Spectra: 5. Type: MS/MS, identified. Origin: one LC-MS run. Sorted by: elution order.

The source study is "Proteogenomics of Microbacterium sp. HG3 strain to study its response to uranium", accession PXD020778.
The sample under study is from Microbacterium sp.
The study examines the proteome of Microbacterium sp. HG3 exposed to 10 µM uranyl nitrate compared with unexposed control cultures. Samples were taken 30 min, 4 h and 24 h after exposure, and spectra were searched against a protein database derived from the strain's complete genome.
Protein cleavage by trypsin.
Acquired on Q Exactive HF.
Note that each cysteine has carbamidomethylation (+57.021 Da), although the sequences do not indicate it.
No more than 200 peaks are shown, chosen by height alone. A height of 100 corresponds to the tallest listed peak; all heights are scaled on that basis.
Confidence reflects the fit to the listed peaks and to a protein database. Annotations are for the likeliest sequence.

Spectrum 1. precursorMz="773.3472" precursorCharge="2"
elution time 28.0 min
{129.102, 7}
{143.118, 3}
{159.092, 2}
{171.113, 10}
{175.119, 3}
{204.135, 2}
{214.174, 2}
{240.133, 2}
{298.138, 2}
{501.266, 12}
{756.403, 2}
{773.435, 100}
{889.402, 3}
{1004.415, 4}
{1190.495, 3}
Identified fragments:
204.135: y(2) +KG
501.266: y(5) +PAE
1004.415: y(10)
1190.495: y(11) +W
171.113: b(2) +VA
143.118: a(2)
298.138: int PAE
159.092: immonium W
Call: VAANWDDDGTPAEKG
Confidence: probable
Formula: C65H96N18O26 | Backbone bonds with an ion: 5 of 14

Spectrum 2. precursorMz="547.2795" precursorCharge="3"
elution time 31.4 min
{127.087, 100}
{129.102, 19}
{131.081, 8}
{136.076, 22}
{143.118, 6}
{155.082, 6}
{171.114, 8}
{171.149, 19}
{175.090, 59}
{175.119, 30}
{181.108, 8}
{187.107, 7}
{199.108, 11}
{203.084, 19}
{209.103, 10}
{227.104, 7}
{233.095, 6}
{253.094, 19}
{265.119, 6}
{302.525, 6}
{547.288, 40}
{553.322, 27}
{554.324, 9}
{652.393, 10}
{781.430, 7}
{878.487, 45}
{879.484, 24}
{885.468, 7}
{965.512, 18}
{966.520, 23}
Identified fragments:
175.119: y(1) +R
553.322: y(5)
652.393: y(6) +V
781.430: y(7) +E
878.487: y(8) +P
965.512: y(9) +S
203.084: b(2) +AM
175.090: a(2)
143.118: int GI-CO
171.114: int GI
181.108: int AH-CO
199.108: int PE-CO
209.103: int AH
227.104: int PE
233.095: int MT
554.324: y(5) isotope
879.484: y(8) isotope
Call: AMTGGSGISPEVAAHVR
Confidence: probable
Formula: C68H114N22O23S | Backbone bonds with an ion: 7 of 16

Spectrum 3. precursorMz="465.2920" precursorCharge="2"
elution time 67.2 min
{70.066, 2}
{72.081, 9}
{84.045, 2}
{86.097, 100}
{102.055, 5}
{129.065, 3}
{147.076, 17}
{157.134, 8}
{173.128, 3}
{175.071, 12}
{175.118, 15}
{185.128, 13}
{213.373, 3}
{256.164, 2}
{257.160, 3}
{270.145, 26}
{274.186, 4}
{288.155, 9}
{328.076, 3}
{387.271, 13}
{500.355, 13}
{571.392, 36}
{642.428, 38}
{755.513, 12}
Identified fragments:
175.118: y(1) +R
274.186: y(2) +V
387.271: y(3) +L
500.355: y(4) +L
571.392: y(5) +A
642.428: y(6) +A
755.513: y(7) +L
175.071: b(2) +SS
288.155: b(3) +L
257.160: y(2)-NH3
270.145: b(3)-H2O
147.076: a(2)
157.134: int LA-CO
185.128: int LA
256.164: int LAA
72.081: immonium V
86.097: immonium L/I
Call: SSLAALLVR
Confidence: confident
Formula: C41H76N12O12 | Backbone bonds with an ion: 7 of 8

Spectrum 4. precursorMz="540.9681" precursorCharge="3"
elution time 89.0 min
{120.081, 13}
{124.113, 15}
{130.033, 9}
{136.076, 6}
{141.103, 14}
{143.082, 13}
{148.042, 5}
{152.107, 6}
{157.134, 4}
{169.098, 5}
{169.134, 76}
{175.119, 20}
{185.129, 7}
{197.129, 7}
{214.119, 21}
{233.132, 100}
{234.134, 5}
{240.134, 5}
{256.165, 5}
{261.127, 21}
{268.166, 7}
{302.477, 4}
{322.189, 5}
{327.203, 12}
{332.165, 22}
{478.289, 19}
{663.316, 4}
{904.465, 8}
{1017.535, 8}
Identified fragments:
175.119: y(1) +R
322.189: y(2) +F
478.289: y(3) +R
261.127: b(2) +M(+15.99)I
332.165: b(3) +A
663.316: y(5)-NH3
904.465: y(8)-NH3
197.129: b(2)-CH4SO
268.166: b(3)-CH4SO
233.132: a(2)
143.082: int AA
157.134: int IA-CO
185.129: int IA
214.119: int AAA
256.165: int IAA
327.203: int IAAA
120.081: immonium F
234.134: a(2) isotope
Call: M(+15.99)IAAALLGALSDRFR
Confidence: probable
Formula: C71H121N21O20S | Backbone bonds with an ion: 5 of 14 | Protein: Large ribosomal subunit protein uL4 (rplD, A0A4Y4B138)

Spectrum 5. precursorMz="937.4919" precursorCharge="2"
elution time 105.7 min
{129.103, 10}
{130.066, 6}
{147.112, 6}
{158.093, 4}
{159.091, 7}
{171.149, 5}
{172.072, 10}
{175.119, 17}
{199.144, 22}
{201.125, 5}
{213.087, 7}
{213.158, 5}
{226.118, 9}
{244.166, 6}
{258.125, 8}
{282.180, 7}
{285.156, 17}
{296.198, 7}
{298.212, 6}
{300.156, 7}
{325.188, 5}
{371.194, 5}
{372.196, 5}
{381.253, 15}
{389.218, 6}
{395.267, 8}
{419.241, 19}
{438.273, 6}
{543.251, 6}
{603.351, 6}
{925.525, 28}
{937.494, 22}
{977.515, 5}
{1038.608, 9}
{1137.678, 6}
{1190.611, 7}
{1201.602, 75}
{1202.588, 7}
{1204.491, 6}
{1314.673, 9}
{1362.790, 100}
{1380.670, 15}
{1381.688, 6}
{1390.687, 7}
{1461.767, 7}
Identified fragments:
175.119: y(1) +R
1201.602: y(9)
172.072: b(2) +NG
285.156: b(3) +L
158.093: y(1)-NH3
543.251: b(5)-NH3
389.218: int LQF
Call: NGLQFLPFNTLYQYR
Confidence: probable
Formula: C89H128N22O23 | Backbone bonds with an ion: 4 of 14
Likely also present: VVVTLPGAVLPGPFPIAAR [z=2] - b(2) 199.144, b(3) 298.212, y(9) 925.525, y(10) 1038.608, y(11) 1137.678, y(14) 1362.790